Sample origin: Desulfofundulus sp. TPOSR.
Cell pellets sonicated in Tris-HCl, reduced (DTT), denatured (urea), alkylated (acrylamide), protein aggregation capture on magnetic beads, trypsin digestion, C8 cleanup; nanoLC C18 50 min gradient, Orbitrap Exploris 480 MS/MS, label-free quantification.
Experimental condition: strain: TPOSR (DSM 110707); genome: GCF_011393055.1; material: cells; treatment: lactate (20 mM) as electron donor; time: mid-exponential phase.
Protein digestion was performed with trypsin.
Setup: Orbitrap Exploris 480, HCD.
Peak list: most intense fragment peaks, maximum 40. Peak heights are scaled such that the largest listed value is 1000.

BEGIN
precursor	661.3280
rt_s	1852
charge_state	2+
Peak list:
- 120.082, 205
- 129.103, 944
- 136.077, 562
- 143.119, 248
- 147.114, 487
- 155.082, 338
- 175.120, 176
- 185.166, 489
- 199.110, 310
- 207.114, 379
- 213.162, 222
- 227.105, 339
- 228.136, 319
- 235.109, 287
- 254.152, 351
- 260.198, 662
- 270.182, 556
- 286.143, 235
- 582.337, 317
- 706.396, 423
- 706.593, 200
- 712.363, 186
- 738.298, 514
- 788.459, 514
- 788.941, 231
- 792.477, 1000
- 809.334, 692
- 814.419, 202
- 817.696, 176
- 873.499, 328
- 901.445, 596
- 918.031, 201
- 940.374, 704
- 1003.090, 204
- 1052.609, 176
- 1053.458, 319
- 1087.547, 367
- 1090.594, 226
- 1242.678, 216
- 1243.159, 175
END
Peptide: YASVSFDTIYR [fairly high, 90%]
Mods: none
Formula: C61H88N14O19
Precursor mass error: +4.9 ppm
Bonds covered: 4 of 10
Order not fixed by the main ion series: Y1-A2, S3-V4, F6-Y10
Assignments:
Imm-F: 120.08
Imm-Y: 136.08
y1: 175.12
a2: 207.11
b2: 235.11
y6: 814.42
y7: 901.45
y9: 1087.55